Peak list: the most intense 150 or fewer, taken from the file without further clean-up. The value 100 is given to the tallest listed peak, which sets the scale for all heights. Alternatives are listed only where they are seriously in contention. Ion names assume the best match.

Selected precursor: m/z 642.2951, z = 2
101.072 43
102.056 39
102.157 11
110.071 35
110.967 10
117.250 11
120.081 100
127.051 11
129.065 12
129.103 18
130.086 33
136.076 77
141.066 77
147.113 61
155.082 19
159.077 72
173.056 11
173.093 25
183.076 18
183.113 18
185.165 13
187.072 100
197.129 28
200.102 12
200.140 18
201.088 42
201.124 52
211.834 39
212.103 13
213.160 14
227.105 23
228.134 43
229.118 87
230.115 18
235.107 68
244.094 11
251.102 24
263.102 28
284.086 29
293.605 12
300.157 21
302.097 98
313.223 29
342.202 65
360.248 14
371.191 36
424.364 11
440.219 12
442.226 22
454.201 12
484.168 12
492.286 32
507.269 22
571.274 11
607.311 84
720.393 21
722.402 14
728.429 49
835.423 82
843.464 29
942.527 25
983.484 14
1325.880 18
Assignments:
120.081: imm F
187.072: b2
302.097: b3
607.311: y5
835.423: y7
159.077: a2
147.113: y1
130.086: y1-NH3
492.286: y4
284.086: b3-H2O
720.393: y6
129.103: y1-H2O
Candidate: ADDFDIDTMIK
Probability correct: 0.99
Molecular formula: C55H86N12O21S; Calculated monoisotopic mass: 1282.5751 Da; Matched intensity: 35%; Backbone bonds with an ion: 7 of 10; Protein match: DNA polymerase III PolC-type (polC, P13267); Location: 1299-1309; Protein's organism: Bacillus subtilis; Measured neutral mass: 1282.576 Da

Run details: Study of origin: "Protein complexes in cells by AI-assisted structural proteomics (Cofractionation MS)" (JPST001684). This sample is of Bacillus subtilis subsp. subtilis str. 168 origin. Experimental condition: strain: 168. The peptides come from proteins digested with trypsin. Mass spectrometer: Q Exactive.